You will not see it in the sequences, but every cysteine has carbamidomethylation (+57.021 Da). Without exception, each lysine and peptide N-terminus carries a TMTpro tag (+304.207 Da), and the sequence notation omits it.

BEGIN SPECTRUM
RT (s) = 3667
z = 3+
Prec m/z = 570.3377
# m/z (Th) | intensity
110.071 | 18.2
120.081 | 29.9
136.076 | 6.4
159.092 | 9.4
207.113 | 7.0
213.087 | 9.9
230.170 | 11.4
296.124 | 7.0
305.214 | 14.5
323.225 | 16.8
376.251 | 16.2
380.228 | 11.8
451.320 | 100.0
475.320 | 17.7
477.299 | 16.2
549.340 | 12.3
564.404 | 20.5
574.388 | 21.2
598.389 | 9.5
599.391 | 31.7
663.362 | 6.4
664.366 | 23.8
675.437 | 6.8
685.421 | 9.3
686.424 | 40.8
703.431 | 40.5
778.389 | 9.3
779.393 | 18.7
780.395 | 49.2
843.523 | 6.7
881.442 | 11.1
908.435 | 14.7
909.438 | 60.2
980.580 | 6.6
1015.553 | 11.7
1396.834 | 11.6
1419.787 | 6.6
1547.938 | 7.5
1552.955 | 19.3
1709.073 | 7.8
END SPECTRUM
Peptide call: GIVEPDTEIK
Confidence: 0.99
Alternative assignments: n/a
PTMs: only the fixed ones
Molecular formula: C64[13C]14H131N13[15N]4O24
Theoretical neutral mass: 1707.9904 Da
Share of listed intensity explained: 30%
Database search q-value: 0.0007
Marked peaks: 305.21 is intact tag; 451.32 is y1; 475.32 is b2; 564.40 is y2; 574.39 is b3; 675.44 is y3-H2O; 685.42 is b4-H2O; 703.43 is b4

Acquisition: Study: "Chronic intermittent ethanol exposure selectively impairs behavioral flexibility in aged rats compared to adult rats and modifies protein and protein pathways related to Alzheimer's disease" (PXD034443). The sample analysed here came from Rattus norvegicus. Recorded for this sample: material: hippocampus; time: young adult (8 weeks old at start); tmt mix: ethanol gavage and water gavage rats; fraction: 19. Cleavage enzyme: trypsin. These spectra were measured on Q Exactive HF.